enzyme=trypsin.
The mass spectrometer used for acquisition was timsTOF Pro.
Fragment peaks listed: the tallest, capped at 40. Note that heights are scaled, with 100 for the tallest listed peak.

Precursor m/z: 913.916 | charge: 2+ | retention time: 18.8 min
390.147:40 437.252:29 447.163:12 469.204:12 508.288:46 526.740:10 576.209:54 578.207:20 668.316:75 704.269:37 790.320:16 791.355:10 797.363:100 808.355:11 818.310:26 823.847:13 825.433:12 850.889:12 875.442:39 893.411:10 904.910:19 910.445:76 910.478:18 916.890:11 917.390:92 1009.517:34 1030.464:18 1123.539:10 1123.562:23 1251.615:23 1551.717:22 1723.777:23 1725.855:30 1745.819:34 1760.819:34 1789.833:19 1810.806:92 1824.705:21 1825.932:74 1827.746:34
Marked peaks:
- y3+, 437.252
- y4+, 508.288
- y5+, 668.316
- y6+, 797.363
- y7+, 910.445
- y8+, 1009.517
- y9+, 1123.562
- y10+, 1251.615
- y13+, 1551.717
- b3+, 390.147
- b4+, 447.163
- b5+, 576.209
- b6+, 704.269
- b7+, 818.310
- b8+, 917.390
- b9+, 1030.464
- y7-NH3+, 893.411
- a7+, 790.320
- precursor-H2O++, 904.910
Putative peptide: [Carbamidomethyl]-AM[Oxidation]NGEQNVIEC[Carbamidomethyl]AYVR (fairly high, 90%)
PTMs: carbamidomethylation on the N-terminus, oxidation on M2 and carbamidomethylation on C11; Molecular formula: C74H119N23O27S2; Explained intensity: 58%; Precursor neutral mass: 1825.817 Da